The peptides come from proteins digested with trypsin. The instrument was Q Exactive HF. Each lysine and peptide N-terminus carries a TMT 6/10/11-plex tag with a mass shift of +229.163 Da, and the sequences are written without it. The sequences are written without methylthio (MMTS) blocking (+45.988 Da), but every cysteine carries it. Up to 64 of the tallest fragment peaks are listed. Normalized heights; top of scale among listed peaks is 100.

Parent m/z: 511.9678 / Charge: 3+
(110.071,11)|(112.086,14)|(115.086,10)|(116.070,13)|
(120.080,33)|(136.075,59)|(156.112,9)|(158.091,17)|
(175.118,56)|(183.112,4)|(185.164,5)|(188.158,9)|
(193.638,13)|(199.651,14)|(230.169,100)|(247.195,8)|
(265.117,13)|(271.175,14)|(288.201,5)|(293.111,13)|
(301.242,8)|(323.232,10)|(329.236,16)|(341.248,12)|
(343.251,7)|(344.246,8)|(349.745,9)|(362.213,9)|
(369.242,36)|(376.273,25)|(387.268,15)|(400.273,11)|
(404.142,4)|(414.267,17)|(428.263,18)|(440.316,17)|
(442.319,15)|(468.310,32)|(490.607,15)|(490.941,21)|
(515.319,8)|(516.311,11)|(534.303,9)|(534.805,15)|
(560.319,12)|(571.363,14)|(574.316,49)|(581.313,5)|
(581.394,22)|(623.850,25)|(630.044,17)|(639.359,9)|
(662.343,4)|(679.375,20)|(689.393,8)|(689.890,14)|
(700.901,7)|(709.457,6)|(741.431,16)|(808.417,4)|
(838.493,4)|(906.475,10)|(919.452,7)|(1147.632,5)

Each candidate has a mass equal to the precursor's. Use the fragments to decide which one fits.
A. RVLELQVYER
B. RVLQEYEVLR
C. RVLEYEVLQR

B, sequence RVLQEYEVLR. Matching b and y ions: 2 for A, 11 for B and 2 for C.

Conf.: near certain
Interpreted peaks:
y1: 175.12
y2: 288.20
y3: 387.27
y4: 516.31
y5: 679.38
y6: 808.42
b1^2: 193.64
b5^2: 428.26
b7: 1147.63
b7^2: 574.32
b8^2: 623.85
y1-NH3: 158.09
y2-NH3: 271.18
y5-NH3: 662.34
y7-NH3: 919.45
b2-NH3: 468.31
b3-NH3: 581.39
b4-NH3: 709.46
b5-NH3: 838.49
immonium R-NH3: 112.09
immonium Y: 136.08
intact tag: 230.17